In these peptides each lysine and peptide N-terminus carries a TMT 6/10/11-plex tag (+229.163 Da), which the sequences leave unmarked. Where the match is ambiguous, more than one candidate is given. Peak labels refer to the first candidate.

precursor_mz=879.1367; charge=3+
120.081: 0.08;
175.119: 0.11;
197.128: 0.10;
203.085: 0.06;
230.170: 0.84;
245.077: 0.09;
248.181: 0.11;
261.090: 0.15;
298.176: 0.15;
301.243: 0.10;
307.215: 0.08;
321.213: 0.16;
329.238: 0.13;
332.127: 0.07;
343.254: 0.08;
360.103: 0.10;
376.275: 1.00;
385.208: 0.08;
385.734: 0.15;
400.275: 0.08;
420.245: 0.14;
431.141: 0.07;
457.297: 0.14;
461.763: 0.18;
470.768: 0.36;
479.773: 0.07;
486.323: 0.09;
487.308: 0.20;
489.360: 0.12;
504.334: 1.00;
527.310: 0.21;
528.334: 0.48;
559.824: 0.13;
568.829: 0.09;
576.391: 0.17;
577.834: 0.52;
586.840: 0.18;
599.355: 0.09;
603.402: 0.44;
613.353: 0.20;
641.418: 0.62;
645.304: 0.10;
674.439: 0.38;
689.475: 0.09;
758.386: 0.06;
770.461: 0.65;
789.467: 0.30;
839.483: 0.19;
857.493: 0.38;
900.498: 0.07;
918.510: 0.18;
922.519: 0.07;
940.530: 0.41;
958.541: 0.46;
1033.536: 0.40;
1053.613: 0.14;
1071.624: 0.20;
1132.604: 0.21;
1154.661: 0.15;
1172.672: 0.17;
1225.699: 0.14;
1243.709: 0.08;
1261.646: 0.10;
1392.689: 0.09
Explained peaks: y1 (376.275), y2 (504.334), y3 (603.402), y4 (674.439), y5 (789.467), y6 (918.510), y7 (1033.536), y8 (1132.604), y9 (1261.646), y10 (1392.689), b1 (329.238), b2 (457.297), b3 (528.334), b4 (641.418), b5 (770.461), b6 (857.493), b7 (958.541), b8 (1071.624), b9 (1172.672), b10 (1243.709), y2-18 (486.323), y2-17 (487.308), y6-18 (900.498), b6-18 (839.483), b7-18 (940.530), b8-18 (1053.613), b9-18 (1154.661), b10-18 (1225.699), a1 (301.243), internal AM (203.085), internal DE (245.077), internal ME (261.090), internal AME (332.127), internal DED (360.103), internal DEDA (431.141), tag ion (230.170)
Leading candidate: VQAIESTLTAMEVDEDAVQK
Confidence: 99%
Runners-up: n/a
Chemical formula: C107[13C]8H193N25[15N]2O40S | Theoretical neutral mass: 2634.3828 Da | Error: +2.1 ppm | Taxon: Drosophila melanogaster | Precursor neutral mass: 2634.388 Da

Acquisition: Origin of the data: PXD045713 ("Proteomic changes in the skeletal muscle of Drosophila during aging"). This sample is of Drosophila melanogaster origin. Sample conditions: run type: fraction series; strain: w1118; material: thorax (skeletal muscle), male; mixed conditions: age 1 week and 8 weeks; fraction: 15. Cleavage enzyme: trypsin. The mass spectrometer used was Orbitrap Fusion, with HCD as the fragmentation method.